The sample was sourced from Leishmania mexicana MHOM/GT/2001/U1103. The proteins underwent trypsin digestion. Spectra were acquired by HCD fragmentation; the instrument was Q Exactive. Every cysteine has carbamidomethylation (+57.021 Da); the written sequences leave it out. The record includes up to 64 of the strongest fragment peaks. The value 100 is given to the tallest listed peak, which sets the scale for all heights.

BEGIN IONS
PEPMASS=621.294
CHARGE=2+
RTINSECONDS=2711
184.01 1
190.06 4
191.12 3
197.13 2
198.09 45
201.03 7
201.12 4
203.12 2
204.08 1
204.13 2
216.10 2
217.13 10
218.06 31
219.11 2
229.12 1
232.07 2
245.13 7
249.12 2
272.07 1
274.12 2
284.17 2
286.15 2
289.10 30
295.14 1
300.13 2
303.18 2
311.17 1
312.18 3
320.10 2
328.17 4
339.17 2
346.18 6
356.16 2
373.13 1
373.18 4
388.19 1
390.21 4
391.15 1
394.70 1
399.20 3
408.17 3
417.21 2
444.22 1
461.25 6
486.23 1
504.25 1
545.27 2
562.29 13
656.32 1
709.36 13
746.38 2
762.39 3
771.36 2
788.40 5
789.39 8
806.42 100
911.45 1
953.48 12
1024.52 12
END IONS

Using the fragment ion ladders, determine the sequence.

From precursor m/z 621.294 and charge 2+, the neutral mass comes to 1240.573 Da.

Stepping through the y ions from the C-terminus, beginning from water plus a proton (19.018):
y2 303.18: +284.16 = a mass that would fit Q + R
y3 390.21: +87.03 = S
y4 461.25: +71.04 = A
y5 562.29: +101.04 = T
y6 709.36: +147.07 = F
y7 806.42: +97.06 = P
y8 953.48: +147.06 = F
y9 1024.52: +71.04 = A
Going from the last y ion to the whole peptide (MH+): 217.06 = a mass that would fit C(+57.02) + G

Take a proton (1.007) as the start and read the b series from the N-terminus:
b2 218.06: +217.05 = a mass that would fit C(+57.02) + G
b3 289.10: +71.04 = A

What the steps support is (217.05 Da)AFPFTAS(284.16 Da); they leave the rest open.

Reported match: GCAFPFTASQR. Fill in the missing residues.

217.05 Da is GC(cam), whose residues add up to 217.052.
284.16 Da is QR, whose residues add up to 284.160.
Calculated mass 1240.566 Da; observed 1240.573 Da.

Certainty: 0.99
Peak identities:
303.18: y2
390.21: y3
461.25: y4
562.29: y5
709.36: y6
806.42: y7
953.48: y8
1024.52: y9
218.06: b2
289.10: b3
286.15: y2-NH3
373.18: y3-NH3
444.22: y4-NH3
545.27: y5-NH3
346.18: y6-H2O^2+
788.40: y7-H2O
789.39: y7-NH3
394.70: y7-H2O^2+
504.25: y9-NH3^2+
190.06: a2
191.12: internal-AF-CO
198.09: internal-SQ-H2O
204.08: internal-CA-CO
216.10: internal-SQ
217.13: internal-FP-CO
219.11: internal-AF
232.07: internal-CA
245.13: internal-FP
249.12: internal-FT
417.21: internal-PFTA